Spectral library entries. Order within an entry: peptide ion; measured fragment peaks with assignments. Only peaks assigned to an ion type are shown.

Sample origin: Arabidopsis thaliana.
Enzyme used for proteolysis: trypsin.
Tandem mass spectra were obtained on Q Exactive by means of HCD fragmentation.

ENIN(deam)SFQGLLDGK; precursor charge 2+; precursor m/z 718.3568
```
204.135/22 y2
216.098/8 a2
226.082/29 b2-H2O
244.093/70 b2
319.161/23 y3
329.182/4 a3
339.167/10 b3-H2O
357.178/9 b3
432.246/20 y4
478.192/5 N(deam)SFQ internal
540.272/4 y10 2+
541.226/8 b5-H2O
545.331/5 y5
596.814/26 y11 2+
602.351/37 y6
709.846/6 prec-NH3 2+
712.401/4 y7-H2O
713.386/8 y7-NH3
730.411/15 y7
873.372/5 b8-H2O
877.480/37 y8
964.507/12 y9
1061.526/7 y10-H2O
1079.536/100 y10
1192.622/17 y11
```
Confidence: 0.99

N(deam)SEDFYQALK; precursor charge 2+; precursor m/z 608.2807
```
129.102/27 y1-H2O
130.087/18 y1-NH3
136.076/33 Imm-Y
147.113/58 y1
175.071/47 a2
185.056/21 b2-H2O
189.087/7 SE-CO internal
199.072/15 SE-H2O internal
203.066/49 b2
217.082/12 SE internal
245.077/9 ED internal
260.197/22 y2
314.098/41 b3-H2O
331.234/36 y3
332.109/15 b3
363.167/12 YQA internal
429.123/13 b4-H2O
442.266/9 y4-NH3
447.136/25 b4
459.294/32 y4
576.193/8 b5-H2O
594.205/12 b5
622.356/66 y5
739.262/8 b6-H2O
769.425/63 y6
884.452/100 y7
995.487/11 y8-H2O
1013.493/58 y8
1100.530/14 y9
```
Confidence: 0.99

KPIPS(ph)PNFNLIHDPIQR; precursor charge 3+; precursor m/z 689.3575
```
175.119/19 y1
226.156/13 b2
253.093/12 HD internal
321.229/31 b3-H2O
339.239/51 b3
383.203/35 y6 2+
439.746/10 y7 2+
505.315/19 b5-H3PO4
513.315/100 y4
538.255/13 b9 2+
576.614/8 y14 3+
594.797/16 b10 2+
603.297/9 b5
628.343/20 y5
656.699/48 prec-H3PO4 3+
683.362/32 prec-H2O 3+
683.686/52 prec-NH3 3+
728.393/9 b13-H3PO4 2+
732.391/28 y12 2+
732.894/34 y12 2+ 13C
765.401/72 y6
777.383/15 b13 2+
815.432/36 y14-H3PO4 2+
864.415/31 y14 2+
878.489/22 y7
920.972/10 y15 2+
1075.503/13 b9
1188.586/17 b10
1301.675/13 b11
```
Confidence: 0.95